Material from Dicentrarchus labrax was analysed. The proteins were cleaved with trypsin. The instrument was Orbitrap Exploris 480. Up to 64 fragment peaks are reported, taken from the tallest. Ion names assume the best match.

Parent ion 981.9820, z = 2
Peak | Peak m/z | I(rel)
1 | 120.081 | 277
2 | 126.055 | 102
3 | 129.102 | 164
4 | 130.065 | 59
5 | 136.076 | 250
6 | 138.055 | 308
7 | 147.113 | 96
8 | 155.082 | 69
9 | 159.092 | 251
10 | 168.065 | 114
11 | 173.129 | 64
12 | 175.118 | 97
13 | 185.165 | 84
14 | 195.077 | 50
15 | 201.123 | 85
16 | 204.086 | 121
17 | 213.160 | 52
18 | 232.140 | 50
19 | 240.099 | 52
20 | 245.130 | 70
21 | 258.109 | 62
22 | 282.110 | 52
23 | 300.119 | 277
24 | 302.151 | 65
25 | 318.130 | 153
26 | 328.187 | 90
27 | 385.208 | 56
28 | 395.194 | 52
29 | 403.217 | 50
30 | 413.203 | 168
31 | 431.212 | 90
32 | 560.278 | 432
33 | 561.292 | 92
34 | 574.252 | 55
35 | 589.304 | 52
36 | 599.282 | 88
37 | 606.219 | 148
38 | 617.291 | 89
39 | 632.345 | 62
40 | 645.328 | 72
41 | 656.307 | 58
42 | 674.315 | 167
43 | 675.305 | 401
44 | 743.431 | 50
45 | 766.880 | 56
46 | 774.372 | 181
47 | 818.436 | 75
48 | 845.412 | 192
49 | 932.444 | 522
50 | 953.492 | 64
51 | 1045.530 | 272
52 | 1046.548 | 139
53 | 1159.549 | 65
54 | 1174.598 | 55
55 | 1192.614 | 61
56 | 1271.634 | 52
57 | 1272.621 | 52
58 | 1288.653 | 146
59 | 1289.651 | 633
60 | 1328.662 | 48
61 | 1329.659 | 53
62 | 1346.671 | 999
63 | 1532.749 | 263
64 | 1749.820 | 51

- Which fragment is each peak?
  y1 +R = 175.118, y5 = 560.278, y6 +N(+0.98) = 675.305, y7 +V = 774.372, y8 +A = 845.412, y9 +S = 932.444, y10 +L = 1045.530, y12 +PF = 1289.651, y12++ = 645.328, y13 +G = 1346.671, y14 +W = 1532.749, y14++ = 766.880, b3 +ETS = 318.130, b4 +L = 431.212, b5 +W = 617.291, b6 +G = 674.315, b12 = 1288.653, y11-H2O = 1174.598, y12-H2O = 1271.634, y12-NH3 = 1272.621, y13-H2O = 1328.662, b3-H2O = 300.119, b4-H2O = 413.203, b5-H2O = 599.282, b6-H2O = 656.307, a4 = 403.217, int(GP) = 155.082, int(SL-CO) = 173.129, int(SL) = 201.123, int(EQ-H2O) = 240.099, int(PF) = 245.130, int(EQ) = 258.109, int(GPF) = 302.151, imm. F = 120.081, imm. W = 159.092, y13-H2O 13C = 1329.659

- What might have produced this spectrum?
  ETSLWGPFLSAVN(+0.98)GEQAR
Probability: 0.99
Close rivals: none close

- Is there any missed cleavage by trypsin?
  Missed cleavages: none.

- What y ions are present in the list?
  y1, y5, y6, y7, y8, y9, y10, y12, y13 and y14.